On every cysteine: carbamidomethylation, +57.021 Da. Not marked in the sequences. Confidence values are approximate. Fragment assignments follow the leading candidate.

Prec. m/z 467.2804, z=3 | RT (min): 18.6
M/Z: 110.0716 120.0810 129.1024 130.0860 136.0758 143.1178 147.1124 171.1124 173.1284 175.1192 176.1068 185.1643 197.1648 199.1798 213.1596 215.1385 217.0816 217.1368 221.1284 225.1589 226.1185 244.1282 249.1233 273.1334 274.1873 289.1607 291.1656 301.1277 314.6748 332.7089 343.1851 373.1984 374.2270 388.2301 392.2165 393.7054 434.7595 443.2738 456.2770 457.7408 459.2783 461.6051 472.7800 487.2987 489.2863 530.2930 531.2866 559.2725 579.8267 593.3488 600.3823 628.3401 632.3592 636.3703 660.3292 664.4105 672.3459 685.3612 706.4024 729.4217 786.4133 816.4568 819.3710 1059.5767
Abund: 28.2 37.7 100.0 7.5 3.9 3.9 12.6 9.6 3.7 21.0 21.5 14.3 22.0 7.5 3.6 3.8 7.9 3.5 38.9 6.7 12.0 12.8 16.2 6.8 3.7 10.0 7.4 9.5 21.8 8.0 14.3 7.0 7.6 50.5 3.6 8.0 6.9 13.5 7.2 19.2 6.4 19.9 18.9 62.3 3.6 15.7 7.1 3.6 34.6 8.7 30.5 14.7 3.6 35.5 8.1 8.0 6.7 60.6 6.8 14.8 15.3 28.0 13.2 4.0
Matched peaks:
175.1192	y1
289.1607	y2
388.2301	y3
487.2987	y4
600.3823	y5
729.4217	y6
816.4568	y7
472.7800	y8^2+
1059.5767	y9
530.2930	y9^2+
579.8267	y10^2+
636.3703	y11^2+
456.2770	b4
225.1589	b2-NH3
392.2165	b7-NH3^2+
461.6051	precursor-NH3^3+
Leading candidate: KIVDKSEIVVNR
ID confidence: 99%
Modifications: none
Formula: C61H110N18O19
Calculated mass: 1398.8195 Da
Error: -0.1 ppm
Intensity explained: 35%
Bonds covered: 11 of 11
From protein: Uncharacterized protein (PSYICH_LOCUS3231, A0A9P0CLP0)
Position in protein: 39-50
Protein's organism: Psylliodes chrysocephalus

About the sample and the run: In terms of species, the sample is from Psylliodes chrysocephalus. Cleavage enzyme: trypsin. These are HCD spectra acquired on Q Exactive.